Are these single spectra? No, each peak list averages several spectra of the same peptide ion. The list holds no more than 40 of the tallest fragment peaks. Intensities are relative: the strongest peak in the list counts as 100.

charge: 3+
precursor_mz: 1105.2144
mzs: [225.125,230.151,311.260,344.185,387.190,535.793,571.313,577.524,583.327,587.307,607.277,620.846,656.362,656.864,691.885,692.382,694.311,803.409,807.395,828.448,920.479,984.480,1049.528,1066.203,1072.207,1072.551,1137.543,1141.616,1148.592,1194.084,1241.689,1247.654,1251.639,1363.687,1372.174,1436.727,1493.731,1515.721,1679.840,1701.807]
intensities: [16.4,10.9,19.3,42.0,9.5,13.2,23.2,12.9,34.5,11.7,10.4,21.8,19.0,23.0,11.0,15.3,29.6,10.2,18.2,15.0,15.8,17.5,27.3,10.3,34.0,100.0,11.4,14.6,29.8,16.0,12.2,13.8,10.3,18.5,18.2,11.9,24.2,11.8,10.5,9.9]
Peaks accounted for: 387.190 y3-H2O, 607.277 y5, 694.311 y6, 807.395 y7, 920.479 y8, 1049.528 y9, 1148.592 y10, 1247.654 y11, 1493.731 y13, 1679.840 y15
Leading candidate: M[+15.9949]SITKDQIIEAVAAM[+15.9949]SVMDVVELISAMEEK (prob. 0.85)
Mods: oxidation on M1 and oxidation on M15
Calculated mass: 3312.6213 Da
Cleavages seen: 9 of 29
Source protein: Large ribosomal subunit protein bL12 (rplL, P0A7K2)
Taxon: Escherichia coli
Stretches of unproven order: M1-M15, S16-V17, M18-D19, A26-K30

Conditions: Sample from Escherichia coli. The fragmentation method was HCD.